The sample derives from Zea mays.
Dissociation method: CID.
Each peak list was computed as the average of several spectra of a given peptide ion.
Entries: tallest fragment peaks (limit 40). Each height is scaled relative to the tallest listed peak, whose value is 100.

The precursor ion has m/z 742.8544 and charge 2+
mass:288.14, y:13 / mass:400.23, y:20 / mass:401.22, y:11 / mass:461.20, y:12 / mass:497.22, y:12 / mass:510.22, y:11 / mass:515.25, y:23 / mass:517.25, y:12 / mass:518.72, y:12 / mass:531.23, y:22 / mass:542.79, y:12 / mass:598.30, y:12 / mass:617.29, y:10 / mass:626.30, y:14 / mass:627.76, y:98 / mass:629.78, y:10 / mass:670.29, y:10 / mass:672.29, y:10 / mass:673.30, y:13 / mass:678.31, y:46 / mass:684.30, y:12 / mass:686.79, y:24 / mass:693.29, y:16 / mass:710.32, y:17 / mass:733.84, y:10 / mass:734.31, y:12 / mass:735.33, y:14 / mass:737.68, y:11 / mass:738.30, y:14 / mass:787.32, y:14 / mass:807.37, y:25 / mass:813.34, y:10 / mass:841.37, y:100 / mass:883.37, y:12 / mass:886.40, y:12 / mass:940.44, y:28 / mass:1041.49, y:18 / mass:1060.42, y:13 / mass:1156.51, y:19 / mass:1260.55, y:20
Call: LSQDTVYYDPQR
ID confidence: near certain
Other contenders: none close
Chemical formula: C65H97N17O23
Share of listed intensity explained: 39%
Backbone bonds with an ion: 7 of 11
Residues whose order the peaks leave open: L1-Q3, P10-R12
Peak annotations: y3 = 400.23, y4 = 515.25, y5 = 678.31, y6 = 841.37, y7 = 940.44, y8 = 1041.49, y9 = 1156.51, b7 = 807.37, b6-18 = 626.30, p-18^2+ = 733.84